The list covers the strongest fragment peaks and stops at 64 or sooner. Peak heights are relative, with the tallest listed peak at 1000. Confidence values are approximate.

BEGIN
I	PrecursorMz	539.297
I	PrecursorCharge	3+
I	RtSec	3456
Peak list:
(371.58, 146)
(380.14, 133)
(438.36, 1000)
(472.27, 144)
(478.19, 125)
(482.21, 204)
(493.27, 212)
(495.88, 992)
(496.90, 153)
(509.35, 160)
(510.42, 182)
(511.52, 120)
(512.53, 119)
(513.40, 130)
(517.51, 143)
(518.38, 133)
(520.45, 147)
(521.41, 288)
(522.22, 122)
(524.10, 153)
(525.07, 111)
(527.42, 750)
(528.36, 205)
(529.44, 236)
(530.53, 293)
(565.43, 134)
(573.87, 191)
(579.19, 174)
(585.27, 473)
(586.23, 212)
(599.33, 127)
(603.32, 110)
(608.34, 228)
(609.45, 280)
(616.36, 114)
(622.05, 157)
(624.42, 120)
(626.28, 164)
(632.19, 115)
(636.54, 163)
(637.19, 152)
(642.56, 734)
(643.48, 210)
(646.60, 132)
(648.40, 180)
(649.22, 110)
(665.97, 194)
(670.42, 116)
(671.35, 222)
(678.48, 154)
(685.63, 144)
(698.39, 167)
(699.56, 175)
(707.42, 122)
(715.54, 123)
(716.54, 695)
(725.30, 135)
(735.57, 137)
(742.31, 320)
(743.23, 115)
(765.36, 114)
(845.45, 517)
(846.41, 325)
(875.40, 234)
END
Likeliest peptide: AITIAGVPQSVTECVK
P(correct): 0.99
Could also be: nothing close
Modified residues: none | Elemental formula: C70H122N18O23S | Calculated mass: 1614.8651 Da | Share of listed intensity explained: 30% | Cleavages seen: 11 of 15
Peak assignments:
* 478.19 = y4+
* 579.19 = y5+
* 678.48 = y6+
* 765.36 = y7+
* 495.88 = y9++
* 573.87 = y11++
* 609.45 = y12++
* 665.97 = y13++
* 716.54 = y14++
* 527.42 = b6+
* 626.28 = b7+
* 735.57 = b15++
* 509.35 = b6-H2O+
* 528.36 = b6+ iso1

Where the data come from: This sample is of Mus musculus origin. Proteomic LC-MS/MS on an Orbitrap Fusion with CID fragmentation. The sample: material: pulmonary artery smooth muscle cells; treatment: hypoxia. Digest: trypsin. The spectra were recorded on Orbitrap Fusion ETD. Fragment tolerance: 0.5 m/z.